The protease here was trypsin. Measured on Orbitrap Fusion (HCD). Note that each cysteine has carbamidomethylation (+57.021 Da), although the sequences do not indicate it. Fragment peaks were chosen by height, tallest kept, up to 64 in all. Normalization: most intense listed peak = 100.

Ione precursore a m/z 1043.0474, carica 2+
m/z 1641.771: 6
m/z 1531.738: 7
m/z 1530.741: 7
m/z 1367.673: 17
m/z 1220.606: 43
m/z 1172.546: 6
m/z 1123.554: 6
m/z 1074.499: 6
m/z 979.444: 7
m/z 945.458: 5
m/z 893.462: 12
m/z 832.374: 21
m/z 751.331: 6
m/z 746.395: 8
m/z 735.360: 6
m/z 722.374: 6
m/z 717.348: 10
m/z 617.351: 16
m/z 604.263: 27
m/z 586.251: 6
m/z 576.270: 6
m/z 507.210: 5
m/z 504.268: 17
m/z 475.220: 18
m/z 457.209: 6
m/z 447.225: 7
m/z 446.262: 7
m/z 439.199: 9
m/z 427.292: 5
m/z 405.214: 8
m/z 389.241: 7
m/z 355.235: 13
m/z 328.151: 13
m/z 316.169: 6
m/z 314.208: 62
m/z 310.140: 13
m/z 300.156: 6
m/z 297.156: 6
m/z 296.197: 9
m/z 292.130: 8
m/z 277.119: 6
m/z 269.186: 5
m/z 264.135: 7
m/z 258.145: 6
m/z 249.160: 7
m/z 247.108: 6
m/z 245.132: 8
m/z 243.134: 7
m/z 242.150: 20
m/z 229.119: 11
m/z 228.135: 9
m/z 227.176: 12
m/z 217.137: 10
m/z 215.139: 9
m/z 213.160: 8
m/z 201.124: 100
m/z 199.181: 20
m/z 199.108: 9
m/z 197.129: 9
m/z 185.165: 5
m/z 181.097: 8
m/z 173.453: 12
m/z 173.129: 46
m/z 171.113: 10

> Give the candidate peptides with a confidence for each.
  TVLIQYFPTEFEIDLEK (99%)

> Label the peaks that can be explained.
171.113 [internal-PT-28]; 173.129 [a2]; 181.097 [internal-PT-18]; 185.165 [internal-VL-28]; 199.108 [internal-PT]; 199.181 [internal-LI-28]; 201.124 [b2]; 213.160 [internal-VL]; 215.139 [internal-EI-28]; 227.176 [internal-LI]; 229.119 [internal-ID]; 242.150 [internal-IQ]; 243.134 [internal-EI]; 258.145 [y2-18]; 264.135 [internal-QY-28]; 277.119 [internal-EF]; 292.130 [internal-QY]; 296.197 [b3-18]; 310.140 [internal-PTE-18]; 314.208 [b3]; 328.151 [internal-PTE]; 355.235 [internal-LIQ]; 389.241 [y3]; 405.214 [internal-IQY]; 427.292 [b4]; 439.199 [internal-QYF]; 475.220 [internal-FPTE]; 504.268 [y4]; 507.210 [internal-TEFE]; 604.263 [internal-PTEFE]; 617.351 [y5]; 717.348 [internal-PTEFEI]; 746.395 [y6]; 893.462 [y7]; 1123.554 [y9]; 1220.606 [y10]; 1367.673 [y11]; 1530.741 [y12]; 1531.738 [y12 13C]; 1641.771 [y13-17]

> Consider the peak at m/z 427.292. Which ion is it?
The ion observed at m/z 427.292 is b4. It represents the first 4 residues (TVLI), charge 1+.

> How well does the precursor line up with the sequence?
Using the theoretical m/z of 1043.0432, one obtains an error of +4.1 ppm.

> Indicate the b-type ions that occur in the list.
b2, b3 and b4.

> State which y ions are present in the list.
y3, y4, y5, y6, y7, y9, y10, y11 and y12.